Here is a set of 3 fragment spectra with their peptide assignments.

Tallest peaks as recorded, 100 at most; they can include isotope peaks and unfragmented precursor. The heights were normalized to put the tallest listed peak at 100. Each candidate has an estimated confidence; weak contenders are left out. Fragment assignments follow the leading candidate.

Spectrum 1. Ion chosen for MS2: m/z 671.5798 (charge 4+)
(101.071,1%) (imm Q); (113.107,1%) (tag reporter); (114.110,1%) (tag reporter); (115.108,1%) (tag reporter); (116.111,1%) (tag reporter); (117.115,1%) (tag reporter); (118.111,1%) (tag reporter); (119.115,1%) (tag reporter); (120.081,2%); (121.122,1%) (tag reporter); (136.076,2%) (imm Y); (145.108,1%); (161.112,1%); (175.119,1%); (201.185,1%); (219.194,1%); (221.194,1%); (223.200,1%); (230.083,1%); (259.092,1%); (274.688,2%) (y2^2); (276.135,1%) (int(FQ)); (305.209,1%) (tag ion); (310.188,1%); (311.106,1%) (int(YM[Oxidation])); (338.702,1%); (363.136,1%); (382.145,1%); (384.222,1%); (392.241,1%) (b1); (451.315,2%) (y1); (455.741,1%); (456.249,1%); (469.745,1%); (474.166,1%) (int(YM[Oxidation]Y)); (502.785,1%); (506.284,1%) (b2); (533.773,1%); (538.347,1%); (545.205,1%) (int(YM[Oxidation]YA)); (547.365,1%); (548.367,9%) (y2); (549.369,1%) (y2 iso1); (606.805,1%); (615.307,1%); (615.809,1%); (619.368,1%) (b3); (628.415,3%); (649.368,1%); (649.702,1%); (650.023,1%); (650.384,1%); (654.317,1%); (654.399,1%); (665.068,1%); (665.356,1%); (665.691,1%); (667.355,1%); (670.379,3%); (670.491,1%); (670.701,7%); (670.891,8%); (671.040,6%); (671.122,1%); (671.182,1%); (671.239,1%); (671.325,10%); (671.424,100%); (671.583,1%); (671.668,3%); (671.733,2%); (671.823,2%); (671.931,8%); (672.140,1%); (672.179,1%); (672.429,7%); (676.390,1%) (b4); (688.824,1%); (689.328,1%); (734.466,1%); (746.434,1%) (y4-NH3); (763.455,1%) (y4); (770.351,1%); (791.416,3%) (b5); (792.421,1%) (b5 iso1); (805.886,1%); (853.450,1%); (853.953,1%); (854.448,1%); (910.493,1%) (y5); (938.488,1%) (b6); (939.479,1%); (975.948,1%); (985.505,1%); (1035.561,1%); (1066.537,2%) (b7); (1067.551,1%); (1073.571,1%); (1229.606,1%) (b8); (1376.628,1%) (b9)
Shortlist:
1. [iTRAQ8plex]-SNLGDFQYM[Oxidation]YAYM[Oxidation]SQPK[iTRAQ8plex]	99%
Formula: C106[13C]14H179N27[15N]2O36S2; Calculated mass: 2682.2919 Da

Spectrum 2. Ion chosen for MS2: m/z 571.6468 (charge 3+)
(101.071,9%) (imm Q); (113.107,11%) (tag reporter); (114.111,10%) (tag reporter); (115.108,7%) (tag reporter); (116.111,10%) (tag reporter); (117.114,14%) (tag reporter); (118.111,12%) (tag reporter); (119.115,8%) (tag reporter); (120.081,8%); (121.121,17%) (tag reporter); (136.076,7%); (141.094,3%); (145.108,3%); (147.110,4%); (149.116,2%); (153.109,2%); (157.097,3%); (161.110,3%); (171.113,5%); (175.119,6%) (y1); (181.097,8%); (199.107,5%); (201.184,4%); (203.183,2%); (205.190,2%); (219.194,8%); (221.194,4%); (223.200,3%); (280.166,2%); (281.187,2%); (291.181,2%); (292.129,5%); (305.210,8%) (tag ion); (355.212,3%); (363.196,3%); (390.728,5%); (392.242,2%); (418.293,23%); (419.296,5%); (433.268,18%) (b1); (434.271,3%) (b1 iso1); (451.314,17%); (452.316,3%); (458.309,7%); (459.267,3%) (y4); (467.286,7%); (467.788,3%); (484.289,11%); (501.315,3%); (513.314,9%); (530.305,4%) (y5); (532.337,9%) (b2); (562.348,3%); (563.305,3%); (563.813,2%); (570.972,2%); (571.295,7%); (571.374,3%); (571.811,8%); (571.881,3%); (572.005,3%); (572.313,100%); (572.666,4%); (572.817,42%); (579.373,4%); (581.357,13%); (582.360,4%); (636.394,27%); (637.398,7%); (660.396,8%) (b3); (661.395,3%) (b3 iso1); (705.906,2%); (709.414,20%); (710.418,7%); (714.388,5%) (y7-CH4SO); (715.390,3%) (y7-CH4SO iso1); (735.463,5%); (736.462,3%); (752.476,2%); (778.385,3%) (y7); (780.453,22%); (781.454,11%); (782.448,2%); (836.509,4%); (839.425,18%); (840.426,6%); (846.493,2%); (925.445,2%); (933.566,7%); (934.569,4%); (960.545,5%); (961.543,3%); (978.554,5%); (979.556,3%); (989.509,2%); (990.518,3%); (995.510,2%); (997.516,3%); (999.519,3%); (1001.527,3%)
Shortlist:
1. [iTRAQ8plex]-QVQFQTM[Oxidation]ANGLR	90%
Formula: C66[13C]7H121N22[15N]O22S; Calculated mass: 1711.8982 Da

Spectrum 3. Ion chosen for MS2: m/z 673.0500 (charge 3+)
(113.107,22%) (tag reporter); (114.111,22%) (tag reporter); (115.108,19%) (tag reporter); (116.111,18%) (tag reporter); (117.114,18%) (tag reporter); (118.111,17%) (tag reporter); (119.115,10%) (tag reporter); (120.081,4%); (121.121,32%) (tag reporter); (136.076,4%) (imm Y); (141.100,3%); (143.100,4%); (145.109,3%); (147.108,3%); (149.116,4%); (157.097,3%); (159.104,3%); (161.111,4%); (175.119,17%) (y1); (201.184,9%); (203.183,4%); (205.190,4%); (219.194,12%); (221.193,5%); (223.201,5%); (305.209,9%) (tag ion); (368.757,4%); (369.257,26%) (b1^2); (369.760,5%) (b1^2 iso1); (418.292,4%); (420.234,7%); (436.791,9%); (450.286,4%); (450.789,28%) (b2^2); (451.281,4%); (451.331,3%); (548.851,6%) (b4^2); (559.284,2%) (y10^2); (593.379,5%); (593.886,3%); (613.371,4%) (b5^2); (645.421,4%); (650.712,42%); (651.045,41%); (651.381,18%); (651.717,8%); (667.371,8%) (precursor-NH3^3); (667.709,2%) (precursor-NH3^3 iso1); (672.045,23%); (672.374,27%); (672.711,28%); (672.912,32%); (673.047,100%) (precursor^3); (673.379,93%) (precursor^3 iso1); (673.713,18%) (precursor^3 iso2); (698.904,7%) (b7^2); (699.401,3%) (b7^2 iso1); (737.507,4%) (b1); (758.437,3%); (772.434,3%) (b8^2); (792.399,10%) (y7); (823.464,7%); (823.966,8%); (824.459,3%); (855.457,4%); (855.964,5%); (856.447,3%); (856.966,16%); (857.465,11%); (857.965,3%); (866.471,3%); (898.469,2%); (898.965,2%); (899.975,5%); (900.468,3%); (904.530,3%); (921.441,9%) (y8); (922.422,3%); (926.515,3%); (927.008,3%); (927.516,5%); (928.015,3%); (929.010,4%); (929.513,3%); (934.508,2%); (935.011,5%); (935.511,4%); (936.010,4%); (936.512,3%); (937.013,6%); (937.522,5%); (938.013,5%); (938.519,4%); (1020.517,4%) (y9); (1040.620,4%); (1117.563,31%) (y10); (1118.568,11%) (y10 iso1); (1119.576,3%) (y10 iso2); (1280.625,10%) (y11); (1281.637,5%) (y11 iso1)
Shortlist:
1. [iTRAQ8plex]-K[iTRAQ8plex]YPVEGNFLADR	99%
Formula: C78[13C]14H145N23[15N]2O25; Calculated mass: 2016.1254 Da

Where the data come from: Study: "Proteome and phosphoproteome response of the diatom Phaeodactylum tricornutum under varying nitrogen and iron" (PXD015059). organism=Phaeodactylum tricornutum. The protein sample was treated with trypsin for digestion. The measurements were made on LTQ Orbitrap Velos.